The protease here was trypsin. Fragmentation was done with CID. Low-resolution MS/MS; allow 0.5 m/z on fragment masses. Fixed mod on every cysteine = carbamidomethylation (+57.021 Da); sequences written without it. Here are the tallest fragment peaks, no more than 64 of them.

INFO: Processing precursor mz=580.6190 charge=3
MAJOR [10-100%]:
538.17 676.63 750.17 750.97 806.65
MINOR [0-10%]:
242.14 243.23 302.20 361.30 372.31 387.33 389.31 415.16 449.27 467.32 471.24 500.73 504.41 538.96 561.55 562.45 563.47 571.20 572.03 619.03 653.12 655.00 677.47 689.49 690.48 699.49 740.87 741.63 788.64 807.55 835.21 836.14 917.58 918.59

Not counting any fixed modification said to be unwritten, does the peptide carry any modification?
No reportable modification.

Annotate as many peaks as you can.
y13²⁺ = 750.17; y14³⁺ = 538.17; y12²⁺ = 676.63; y14²⁺ = 806.65; y15²⁺ = 835.21; y11²⁺ = 619.03; y4-NH3 = 467.32

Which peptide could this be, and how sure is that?
AGIFDNFFETGGHSLK [almost certain]

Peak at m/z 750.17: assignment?
The identity of the m/z 750.17 peak is y13²⁺: the last 13 residues (FDNFFETGGHSLK), charge 2+.

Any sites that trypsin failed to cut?
No missed sites.

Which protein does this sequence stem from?
Surfactin synthase subunit 1 (srfAA, P27206), residues 993 to 1008.